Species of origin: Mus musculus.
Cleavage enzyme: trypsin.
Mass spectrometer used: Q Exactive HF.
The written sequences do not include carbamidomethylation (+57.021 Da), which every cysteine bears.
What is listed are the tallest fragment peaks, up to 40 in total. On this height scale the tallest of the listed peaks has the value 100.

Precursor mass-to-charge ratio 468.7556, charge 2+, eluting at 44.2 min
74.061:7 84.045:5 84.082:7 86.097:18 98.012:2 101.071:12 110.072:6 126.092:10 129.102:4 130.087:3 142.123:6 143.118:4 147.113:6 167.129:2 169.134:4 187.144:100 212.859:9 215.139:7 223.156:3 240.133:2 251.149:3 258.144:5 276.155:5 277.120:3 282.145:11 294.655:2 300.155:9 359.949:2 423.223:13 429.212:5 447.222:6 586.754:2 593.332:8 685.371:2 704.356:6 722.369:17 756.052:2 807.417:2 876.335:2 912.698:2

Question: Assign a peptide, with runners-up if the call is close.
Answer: TIEK(+42.01)FEK [secure, 99%]

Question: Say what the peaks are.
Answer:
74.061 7 a1
84.045 5 imm(E-H2O)
84.082 7 imm(K-NH3)
86.097 18 imm(L/I)
98.012 2 ?
101.071 12 ?
110.072 6 ?
126.092 10 imm(K(ac)-NH3)
129.102 4 y1-H2O
130.087 3 y1-NH3
142.123 6 ?
143.118 4 imm(K(ac))
147.113 6 y1
167.129 2 ?
169.134 4 ?
187.144 100 a2
212.859 9 ?
215.139 7 b2
223.156 3 ?
240.133 2 ?
251.149 3 ?
258.144 5 y2-H2O
276.155 5 y2
277.120 3 int. FE
282.145 11 int. EK(+42.01)-H2O
294.655 2 ?
300.155 9 int. EK(+42.01)
359.949 2 ?
423.223 13 y3
429.212 5 int. EK(+42.01)F-H2O
447.222 6 int. EK(+42.01)F
586.754 2 ?
593.332 8 y4
685.371 2 ?
704.356 6 y5-H2O
722.369 17 y5
756.052 2 ?
807.417 2 ?
876.335 2 ?
912.698 2 ?

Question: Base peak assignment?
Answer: At m/z 187.144 the ion is a2, which denotes the first 2 residues (TI), charge 1+, minus CO.